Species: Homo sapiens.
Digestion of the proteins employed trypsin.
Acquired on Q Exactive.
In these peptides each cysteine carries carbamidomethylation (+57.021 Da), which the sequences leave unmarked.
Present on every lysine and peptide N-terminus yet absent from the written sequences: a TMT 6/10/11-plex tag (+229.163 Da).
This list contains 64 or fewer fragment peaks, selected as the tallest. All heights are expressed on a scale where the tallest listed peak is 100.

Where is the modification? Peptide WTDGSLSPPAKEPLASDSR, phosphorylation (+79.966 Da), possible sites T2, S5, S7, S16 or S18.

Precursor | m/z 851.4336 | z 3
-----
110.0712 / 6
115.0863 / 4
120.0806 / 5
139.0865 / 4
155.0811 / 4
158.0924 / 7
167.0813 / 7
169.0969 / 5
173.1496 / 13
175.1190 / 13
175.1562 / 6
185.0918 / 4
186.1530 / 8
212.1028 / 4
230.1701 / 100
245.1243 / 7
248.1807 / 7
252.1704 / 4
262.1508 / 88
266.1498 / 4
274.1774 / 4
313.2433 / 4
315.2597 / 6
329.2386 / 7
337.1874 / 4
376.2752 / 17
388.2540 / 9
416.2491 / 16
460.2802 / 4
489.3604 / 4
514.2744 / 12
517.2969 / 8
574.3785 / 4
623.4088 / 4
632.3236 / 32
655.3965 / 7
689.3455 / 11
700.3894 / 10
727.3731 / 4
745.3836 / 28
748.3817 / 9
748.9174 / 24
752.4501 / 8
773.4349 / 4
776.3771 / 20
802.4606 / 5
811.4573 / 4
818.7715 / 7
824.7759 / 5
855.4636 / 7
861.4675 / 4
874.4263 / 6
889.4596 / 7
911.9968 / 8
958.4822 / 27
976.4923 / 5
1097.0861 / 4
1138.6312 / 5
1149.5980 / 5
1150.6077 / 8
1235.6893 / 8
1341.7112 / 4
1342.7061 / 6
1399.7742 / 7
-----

site: S7 | peptide: WTDGSLS[+79.9663]PPAKEPLASDSR. Ion evidence (b5 at 776.3771 and b6 at 889.4596) fits S7, not S5. Placement on S7 fits b3 at 632.3236, b4 at 689.3455 and b5 at 776.3771; placement on T2 does not. Ion(s) y11²⁺ at 700.3894, y7 at 745.3836 and y12²⁺ at 748.9174: match for S7, no match for S16.

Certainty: 0.99
Peak identities: 230.1701 (cleaved tag); 262.1508 (y2); 632.3236 (b3); 745.3836 (y7); 958.4822 (b7-H3PO4); 748.9174 (y12²⁺); 776.3771 (b5); 416.2491 (b1); 175.1190 (y1); 689.3455 (b4); 700.3894 (y11²⁺); 748.3817 (a5); 388.2540 (a1); 752.4501 (internal PPAKE); 911.9968 (y16-H3PO4²⁺); 517.2969 (b2); 889.4596 (b6); 818.7715 (p-H3PO4³⁺); 158.0924 (y1-NH3); 855.4636 (b12-H3PO4²⁺); 655.3965 (internal PAKE); 1399.7742 (y11); 245.1243 (y2-NH3); 874.4263 (y8); 169.0969 (internal PA); 623.4088 (internal PPAK); 1097.0861 (b17-H3PO4²⁺); 861.4675 (a6); 266.1498 (internal PPA); 727.3731 (y7-H2O)